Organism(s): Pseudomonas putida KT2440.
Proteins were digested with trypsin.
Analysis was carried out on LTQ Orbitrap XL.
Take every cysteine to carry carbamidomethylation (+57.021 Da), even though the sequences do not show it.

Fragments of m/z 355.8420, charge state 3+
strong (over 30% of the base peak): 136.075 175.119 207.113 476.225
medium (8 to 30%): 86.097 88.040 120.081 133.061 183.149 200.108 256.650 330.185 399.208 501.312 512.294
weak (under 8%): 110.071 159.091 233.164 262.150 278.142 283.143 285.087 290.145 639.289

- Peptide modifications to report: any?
  No modifications to list.

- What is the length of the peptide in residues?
  8 residues long.

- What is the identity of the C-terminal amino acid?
  R = arginine.

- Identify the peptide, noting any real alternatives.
  DQYFIHSR
Certainty: 0.99

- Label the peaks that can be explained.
  y1 = 175.119 | y2 = 262.150 | y3 = 399.208 | y3^2 = 200.108 | y4 = 512.294 | y4^2 = 256.650 | y5^2 = 330.185 | a1 = 88.040 | L/I immonium = 86.097 | H immonium = 110.071 | F immonium = 120.081 | Y immonium = 136.075

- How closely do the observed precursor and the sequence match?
  By calculation the m/z is 355.8419, which means an error of +0.2 ppm.